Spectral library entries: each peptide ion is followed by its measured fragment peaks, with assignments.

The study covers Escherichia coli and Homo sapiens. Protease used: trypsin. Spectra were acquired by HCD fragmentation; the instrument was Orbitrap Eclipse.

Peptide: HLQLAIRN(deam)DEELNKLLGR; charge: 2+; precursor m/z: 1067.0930
* m=110.071 i=177 (imm. H)
* m=118.564 i=77
* m=118.569 i=100
* m=118.619 i=180
* m=118.624 i=112
* m=118.675 i=103
* m=118.680 i=81
* m=122.988 i=36
* m=126.055 i=42
* m=129.102 i=307
* m=136.075 i=113
* m=140.107 i=46
* m=141.101 i=45
* m=159.091 i=42
* m=172.527 i=45
* m=174.160 i=72
* m=174.386 i=41
* m=175.112 i=39
* m=175.119 i=430 (y1+)
* m=176.331 i=44
* m=181.552 i=413
* m=194.899 i=51
* m=201.123 i=50
* m=223.155 i=303 (a2+)
* m=226.118 i=66
* m=232.140 i=113 (y2+)
* m=242.150 i=65 (internal LQ)
* m=246.081 i=44
* m=251.150 i=395 (b2+)
* m=257.226 i=51
* m=286.648 i=43
* m=345.224 i=118 (y3+)
* m=357.702 i=58
* m=361.198 i=342 (b3-H2O+)
* m=373.012 i=60
* m=379.209 i=207 (b3+)
* m=458.311 i=80 (y4+)
* m=563.331 i=114 (b5+)
* m=676.414 i=93 (b6+)
* m=700.444 i=61 (y6+)
* m=813.533 i=124 (y7+)
* m=832.517 i=221 (b7+)
* m=849.537 i=66
* m=850.526 i=383
* m=866.337 i=58
* m=875.554 i=109
* m=886.477 i=117 (b15-NH3++)
* m=894.984 i=109 (b15++)
* m=895.484 i=173 (b15++ isotope)
* m=915.326 i=76
* m=943.576 i=56
* m=947.542 i=701 (b8+)
* m=952.036 i=106
* m=966.467 i=71
* m=1037.083 i=95
* m=1049.577 i=109
* m=1054.600 i=59
* m=1058.086 i=303 (precursor-H2O++)
* m=1058.585 i=1000 (precursor-NH3++)
* m=1062.568 i=224 (b9+)
* m=1071.618 i=397 (y9+)
* m=1169.628 i=102
* m=1186.642 i=726 (y10+)
* m=1191.604 i=119 (b10+)
* m=1212.617 i=116
* m=1255.658 i=74
* m=1283.667 i=86 (y11-H2O+)
* m=1284.662 i=143
* m=1301.669 i=279 (y11+)
* m=1320.646 i=71 (b11+)
* m=1321.656 i=85 (b11+ isotope)
Estimated confidence: secure